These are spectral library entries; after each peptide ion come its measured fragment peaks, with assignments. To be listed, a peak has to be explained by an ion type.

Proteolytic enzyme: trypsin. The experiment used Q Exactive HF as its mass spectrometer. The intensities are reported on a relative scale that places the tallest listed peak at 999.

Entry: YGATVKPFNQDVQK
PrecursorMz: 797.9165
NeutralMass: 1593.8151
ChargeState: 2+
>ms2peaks
{120.080, 115} imm(F),
{129.102, 999} y(1)-H2O,
{130.087, 122} y(1)-NH3,
{136.076, 174} imm(Y),
{147.113, 221} y(1),
{221.092, 194} b(2),
{258.145, 352} y(2)-NH3,
{275.170, 124} y(2),
{292.129, 127} b(3),
{374.241, 124} y(3),
{375.165, 188} b(4)-H2O,
{393.175, 147} b(4),
{474.232, 424} b(5)-H2O,
{492.248, 113} b(5),
{975.486, 963} y(8),
{1103.572, 212} y(9),
{1221.582, 145} b(11)
Chance of being right: 99%

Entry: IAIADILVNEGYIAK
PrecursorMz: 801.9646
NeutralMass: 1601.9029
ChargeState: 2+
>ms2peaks
{129.103, 263} y(1)-H2O,
{136.076, 284} imm(Y),
{147.113, 196} y(1),
{157.134, 369} a(2),
{185.128, 999} b(2),
{200.140, 79} y(2)-H2O,
{218.151, 107} y(2),
{298.212, 352} b(3),
{300.156, 279} IAD internal,
{301.116, 68} NEG internal,
{331.235, 179} y(3),
{369.250, 89} b(4),
{371.192, 281} AIAD internal,
{413.239, 206} IADI internal,
{484.277, 362} b(5),
{551.319, 211} y(5),
{597.363, 115} b(6),
{794.403, 386} y(7),
{893.478, 370} y(8),
{1006.552, 389} y(9),
{1119.631, 202} y(10),
{1305.709, 390} y(12)
Chance of being right: 90%

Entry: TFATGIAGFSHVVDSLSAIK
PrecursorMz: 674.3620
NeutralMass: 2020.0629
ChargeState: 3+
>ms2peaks
{147.113, 97} y(1),
{155.081, 14} AT-H2O internal,
{159.077, 12} TG internal,
{173.092, 34} AT internal,
{185.129, 11} IA internal,
{191.117, 15} FA-CO internal,
{219.113, 17} FA internal,
{221.128, 999} a(2),
{225.099, 17} SH internal,
{249.123, 319} b(2),
{254.150, 11} TGI-H2O internal,
{260.197, 75} y(2),
{272.160, 30} TGI internal,
{302.150, 12} b(3)-H2O,
{320.161, 77} b(3),
{331.234, 17} y(3),
{343.198, 17} ATGI internal,
{418.264, 45} y(4),
{534.805, 42} y(10) 2+,
{578.317, 28} y(11) 2+,
{618.383, 77} y(6),
{680.361, 48} y(13) 2+,
{680.866, 72} y(13) 2+ isotope,
{715.880, 139} y(14) 2+,
{733.404, 57} y(7),
{772.423, 37} y(15) 2+,
{800.939, 68} y(16) 2+,
{832.475, 142} y(8),
{851.462, 78} y(17) 2+,
{877.978, 27} y(18)-H2O 2+,
{878.466, 36} y(18)-NH3 2+,
{886.978, 119} y(18) 2+,
{931.551, 94} y(9),
{1068.606, 50} y(10),
{1155.625, 105} y(11),
{1285.662, 12} y(12)-NH3,
{1341.702, 16} y(13)-H2O,
{1359.725, 62} y(13),
{1430.742, 54} y(14)
Chance of being right: 99%

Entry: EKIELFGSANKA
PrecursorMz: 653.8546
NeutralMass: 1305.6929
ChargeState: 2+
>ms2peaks
{102.055, 44} a(1),
{120.081, 162} imm(F),
{201.123, 94} y(2)-NH3,
{216.098, 34} GSA internal,
{218.149, 213} y(2),
{240.134, 999} b(2)-H2O,
{243.144, 177} NK internal,
{258.144, 225} b(2),
{330.140, 42} GSAN internal,
{332.193, 151} y(3),
{353.217, 234} b(3)-H2O,
{371.228, 406} b(3),
{403.229, 93} y(4),
{482.258, 103} b(4)-H2O,
{490.259, 39} y(5),
{500.273, 83} b(4),
{530.260, 43} y(6)-NH3,
{547.284, 334} y(6),
{595.339, 40} b(5)-H2O,
{644.842, 101} precursor-H2O 2+,
{645.346, 116} precursor-NH3 2+,
{677.325, 78} y(7)-NH3,
{694.351, 303} y(7),
{742.409, 43} b(6)-H2O,
{807.438, 207} y(8),
{918.474, 44} y(9)-H2O,
{919.463, 116} y(9)-NH3,
{936.477, 371} y(9),
{1049.563, 274} y(10)
Chance of being right: 99%